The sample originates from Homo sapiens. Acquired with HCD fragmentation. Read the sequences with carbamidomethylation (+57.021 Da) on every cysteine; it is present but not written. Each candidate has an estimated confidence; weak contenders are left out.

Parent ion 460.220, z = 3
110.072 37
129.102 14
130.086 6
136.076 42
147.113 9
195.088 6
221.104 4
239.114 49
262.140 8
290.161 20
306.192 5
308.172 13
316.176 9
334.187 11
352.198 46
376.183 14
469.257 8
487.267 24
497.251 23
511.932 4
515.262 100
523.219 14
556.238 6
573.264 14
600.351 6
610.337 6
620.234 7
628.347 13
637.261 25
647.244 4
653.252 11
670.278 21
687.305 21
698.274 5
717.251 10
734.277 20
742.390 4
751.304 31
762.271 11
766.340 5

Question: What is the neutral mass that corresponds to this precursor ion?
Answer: That works out to 1377.638 Da: (m/z − 1.00728) × 3.

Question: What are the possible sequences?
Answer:
* HTIYINNM(+15.99)NDK, 99%

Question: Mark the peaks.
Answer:
110.072,imm. H
129.102,y1-H2O+
130.086,y1-NH3+
136.076,imm. Y
147.113,y1+
221.104,b2-H2O+
239.114,b2+
262.140,y2+
334.187,b3-H2O+
352.198,b3+
376.183,y3+
487.267,a4+
497.251,b4-H2O+
515.262,b4+
523.219,y4+
573.264,y5-CH4SO+
600.351,a5+
610.337,b5-H2O+
620.234,y5-NH3+
628.347,b5+
637.261,y5+
687.305,y6-CH4SO+
734.277,y6-NH3+
742.390,b6+
751.304,y6+

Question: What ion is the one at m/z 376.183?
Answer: The m/z 376.183 peak is y3+, meaning the last 3 residues (NDK), charge 1+.

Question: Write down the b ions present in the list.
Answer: b2, b3, b4, b5 and b6.

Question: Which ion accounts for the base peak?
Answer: The peak at m/z 515.262 is the ion b4+, which here means the first 4 residues (HTIY), charge 1+.

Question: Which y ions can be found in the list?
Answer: y1, y2, y3, y4, y5 and y6.